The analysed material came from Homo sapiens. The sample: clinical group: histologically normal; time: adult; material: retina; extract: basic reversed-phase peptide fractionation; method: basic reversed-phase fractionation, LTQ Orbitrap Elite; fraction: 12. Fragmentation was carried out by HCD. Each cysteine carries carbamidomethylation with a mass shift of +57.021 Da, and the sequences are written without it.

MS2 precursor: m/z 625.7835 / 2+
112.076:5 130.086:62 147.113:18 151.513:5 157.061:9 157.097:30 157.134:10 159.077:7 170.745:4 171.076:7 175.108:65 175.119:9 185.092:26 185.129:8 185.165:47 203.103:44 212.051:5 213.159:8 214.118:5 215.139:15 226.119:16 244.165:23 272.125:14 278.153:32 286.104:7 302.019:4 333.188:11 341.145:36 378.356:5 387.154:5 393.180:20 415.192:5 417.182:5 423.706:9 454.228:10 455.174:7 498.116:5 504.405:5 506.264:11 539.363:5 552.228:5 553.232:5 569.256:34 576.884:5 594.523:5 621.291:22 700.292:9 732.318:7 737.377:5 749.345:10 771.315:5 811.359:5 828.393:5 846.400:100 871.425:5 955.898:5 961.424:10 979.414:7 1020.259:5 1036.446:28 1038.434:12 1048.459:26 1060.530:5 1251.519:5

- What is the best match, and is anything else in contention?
  TTSDPQDLDMK (confidence 99%)

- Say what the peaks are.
  y7 846.400
a2 175.108
y1-NH3 130.086
b2 203.103
DPQ internal 341.145
PQDLD internal 569.256
y2 278.153
b2-H2O 185.092
y9 1048.459
y5 621.291
y3 393.180
y1 147.113
PQ internal 226.119
b3-H2O 272.125
y4 506.264
y6 749.345
PQDL internal 454.228
y8 961.424
PQDLDM internal 700.292
y7++ 423.706
y6-NH3 732.318
y7-H2O 828.393
y7-NH3++ 415.192
b4-H2O 387.154

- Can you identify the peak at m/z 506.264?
  The ion y4 accounts for m/z 506.264: the last 4 residues (LDMK), charge 1+.

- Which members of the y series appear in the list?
  y1, y2, y3, y4, y5, y6, y7, y8 and y9.